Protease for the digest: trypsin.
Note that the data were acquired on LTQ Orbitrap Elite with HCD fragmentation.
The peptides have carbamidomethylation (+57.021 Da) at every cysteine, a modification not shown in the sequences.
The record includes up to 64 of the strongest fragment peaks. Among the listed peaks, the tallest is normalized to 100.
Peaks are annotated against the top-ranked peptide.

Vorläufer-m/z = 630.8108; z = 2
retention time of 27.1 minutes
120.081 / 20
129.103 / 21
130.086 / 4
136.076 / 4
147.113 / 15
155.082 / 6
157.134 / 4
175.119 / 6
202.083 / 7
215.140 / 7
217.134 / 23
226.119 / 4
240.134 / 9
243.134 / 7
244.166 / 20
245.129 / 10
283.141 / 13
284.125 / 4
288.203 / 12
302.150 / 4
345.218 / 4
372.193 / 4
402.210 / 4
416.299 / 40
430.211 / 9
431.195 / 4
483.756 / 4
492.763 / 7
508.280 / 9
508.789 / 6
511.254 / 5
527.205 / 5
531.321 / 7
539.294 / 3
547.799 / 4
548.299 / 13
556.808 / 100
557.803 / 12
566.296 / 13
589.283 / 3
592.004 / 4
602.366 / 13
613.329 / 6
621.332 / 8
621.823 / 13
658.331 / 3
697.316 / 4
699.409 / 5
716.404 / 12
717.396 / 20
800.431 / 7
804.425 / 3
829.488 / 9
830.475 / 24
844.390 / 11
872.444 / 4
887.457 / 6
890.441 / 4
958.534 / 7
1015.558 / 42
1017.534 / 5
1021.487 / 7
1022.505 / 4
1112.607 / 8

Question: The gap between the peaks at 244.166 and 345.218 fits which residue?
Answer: Subtraction gives 101.052, which matches the residue mass of threonine (T) (101.048).

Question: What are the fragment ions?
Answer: 120.081 is immonium F; 129.103 is y1-H2O; 130.086 is y1-NH3; 147.113 is y1; 240.134 is b2; 244.166 is y2; 345.218 is y3; 511.254 is y9 2+; 527.205 is b5; 566.296 is y10-H2O 2+; 716.404 is y6-H2O; 717.396 is y6-NH3; 1021.487 is y9

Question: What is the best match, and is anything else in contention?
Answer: [-17.0265]-QKGDDFELTPK (prob. 98%)

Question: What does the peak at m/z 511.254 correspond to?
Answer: m/z 511.254, ion y9 2+, the last 9 residues (GDDFELTPK), charge 2+.

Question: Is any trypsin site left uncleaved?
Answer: 1, located after K2.

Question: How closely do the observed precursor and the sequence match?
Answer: By calculation the m/z is 630.8090, which means an error of +2.9 ppm.